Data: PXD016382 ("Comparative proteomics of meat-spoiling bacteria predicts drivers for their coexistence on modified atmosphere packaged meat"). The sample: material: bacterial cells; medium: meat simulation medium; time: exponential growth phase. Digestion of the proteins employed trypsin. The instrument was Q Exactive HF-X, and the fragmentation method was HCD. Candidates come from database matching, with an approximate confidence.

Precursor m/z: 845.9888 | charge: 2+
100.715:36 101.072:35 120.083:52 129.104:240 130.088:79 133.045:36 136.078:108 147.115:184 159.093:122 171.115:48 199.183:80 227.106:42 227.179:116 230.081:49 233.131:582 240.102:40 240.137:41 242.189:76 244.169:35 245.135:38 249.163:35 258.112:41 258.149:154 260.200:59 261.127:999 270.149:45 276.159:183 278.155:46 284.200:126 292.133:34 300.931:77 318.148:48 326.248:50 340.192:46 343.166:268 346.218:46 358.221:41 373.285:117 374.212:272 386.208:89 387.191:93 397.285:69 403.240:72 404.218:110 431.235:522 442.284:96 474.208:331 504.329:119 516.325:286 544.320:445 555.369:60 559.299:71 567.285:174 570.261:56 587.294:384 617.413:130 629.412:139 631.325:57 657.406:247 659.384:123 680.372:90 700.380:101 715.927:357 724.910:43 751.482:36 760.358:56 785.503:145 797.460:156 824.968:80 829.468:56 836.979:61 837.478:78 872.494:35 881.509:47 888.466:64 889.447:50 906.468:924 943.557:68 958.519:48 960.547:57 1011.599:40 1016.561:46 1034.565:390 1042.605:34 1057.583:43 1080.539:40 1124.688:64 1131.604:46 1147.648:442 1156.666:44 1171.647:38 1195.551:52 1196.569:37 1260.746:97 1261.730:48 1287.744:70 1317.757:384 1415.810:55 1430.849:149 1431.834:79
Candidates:
1) PYIGILKPEIYQEK	high, 99%
Molecular formula: C81H127N17O22
Matched intensity: 73%
Bonds covered: 12 of 13
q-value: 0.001
Stretches of unproven order: P8-E9
Peak annotations:
147.115 → y1
276.159 → y2
404.218 → y3
567.285 → y4
680.372 → y5
906.468 → y7
1034.565 → y8
1147.648 → y9
1260.746 → y10
1317.757 → y11
659.384 → y11++
1430.849 → y12
715.927 → y12++
797.460 → y13++
261.127 → b2
374.212 → b3
431.235 → b4
544.320 → b5
657.406 → b6
785.503 → b7
1011.599 → b9
1124.688 → b10
1287.744 → b11
1415.810 → b12
129.104 → y1-H2O
130.088 → y1-NH3
258.149 → y2-H2O
386.208 → y3-H2O
387.191 → y3-NH3
888.466 → y7-H2O
889.447 → y7-NH3
1016.561 → y8-H2O
233.131 → a2
346.218 → a3
403.240 → a4
516.325 → a5
629.412 → a6
836.979 → p-H2O++
837.478 → p-NH3++
171.115 → int(IG)
199.183 → int(IL-CO)
227.106 → int(PE)
227.179 → int(IL)
240.102 → int(QE-H2O)
242.189 → int(LK)
258.112 → int(QE)
284.200 → int(IGI)
292.133 → int(YQ)
340.192 → int(PEI)
397.285 → int(IGIL)
760.358 → int(PEIYQE)
101.072 → imm(Q)
136.078 → imm(Y)